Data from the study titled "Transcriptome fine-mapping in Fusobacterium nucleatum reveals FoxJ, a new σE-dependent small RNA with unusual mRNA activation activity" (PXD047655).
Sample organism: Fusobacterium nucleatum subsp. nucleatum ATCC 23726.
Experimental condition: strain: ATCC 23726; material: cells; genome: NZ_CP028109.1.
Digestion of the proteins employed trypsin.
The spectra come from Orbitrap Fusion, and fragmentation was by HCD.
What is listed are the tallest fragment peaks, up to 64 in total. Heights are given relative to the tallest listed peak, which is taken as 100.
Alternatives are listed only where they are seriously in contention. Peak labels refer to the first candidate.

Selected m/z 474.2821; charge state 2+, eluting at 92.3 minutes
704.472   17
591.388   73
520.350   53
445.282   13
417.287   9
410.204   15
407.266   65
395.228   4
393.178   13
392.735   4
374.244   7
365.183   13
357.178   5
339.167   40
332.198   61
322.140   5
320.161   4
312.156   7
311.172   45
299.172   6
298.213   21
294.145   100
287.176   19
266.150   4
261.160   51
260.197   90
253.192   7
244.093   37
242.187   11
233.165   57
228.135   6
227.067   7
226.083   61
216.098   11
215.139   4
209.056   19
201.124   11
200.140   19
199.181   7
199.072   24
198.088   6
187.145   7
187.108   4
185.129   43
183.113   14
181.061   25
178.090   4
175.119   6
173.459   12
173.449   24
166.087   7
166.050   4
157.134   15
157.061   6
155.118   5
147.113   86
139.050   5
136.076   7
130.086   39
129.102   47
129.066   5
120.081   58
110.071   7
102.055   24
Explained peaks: 147.113 y1, 260.197 y2, 407.266 y3, 520.350 y4, 591.388 y5, 704.472 y6, 244.093 b2, 357.178 b3, 129.102 y1-H2O, 130.086 y1-NH3, 242.187 y2-H2O, 226.083 b2-H2O, 227.067 b2-NH3, 339.167 b3-H2O, 410.204 b4-H2O, 102.055 a1, 216.098 a2, 157.134 internal IA-CO, 185.129 internal IA, 200.140 internal NI-CO, 228.135 internal NI, 233.165 internal LF-CO, 261.160 internal LF, 298.213 internal IAL, 299.172 internal NIA, 332.198 internal ALF, 374.244 internal LFL, 445.282 internal IALF, 120.081 imm(F)
Likeliest peptide: ENIALFLK, 99%
PTMs: none; Calculated monoisotopic mass: 946.5488 Da; Precursor mass error: +0.9 ppm; Backbone bonds with an ion: 6 of 7; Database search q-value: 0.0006; Organism: Fusobacterium nucleatum; Observed mass: 946.550 Da